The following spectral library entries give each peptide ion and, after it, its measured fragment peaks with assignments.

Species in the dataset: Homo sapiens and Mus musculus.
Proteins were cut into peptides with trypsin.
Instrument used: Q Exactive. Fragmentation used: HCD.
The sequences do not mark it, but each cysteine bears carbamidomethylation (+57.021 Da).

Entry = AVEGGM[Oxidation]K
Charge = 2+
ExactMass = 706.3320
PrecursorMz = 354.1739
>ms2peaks
- 102.055|981 immonium E
- 110.071|759
- 129.066|1967
- 129.102|3889 y1-H2O+
- 130.086|1711 y1-NH3+
- 143.118|10000 a2+
- 147.113|2898 y1+
- 171.113|2583 b2+
- 175.119|855
- 183.113|563
- 201.123|2776
- 223.075|760
- 228.115|545
- 229.118|929
- 230.150|1284 y2-CH4SO+
- 244.072|899
- 272.070|582
- 283.635|732
- 285.010|638
- 294.148|1750 y2+
- 295.186|1364
- 296.646|692
- 303.203|818
- 304.192|893
- 304.642|648
- 336.640|738
- 341.219|764
- 344.194|1255 y4-CH4SO+
- 400.218|865
- 408.191|1737 y4+
- 416.214|2031
- 455.225|2375
- 473.236|5254 y5-CH4SO+
- 480.212|1808
- 519.223|1075 y5-H2O+
- 527.242|1024
- 537.233|3008 y5+
- 545.256|1404
- 591.244|583
- 609.254|1279
How sure: 0.98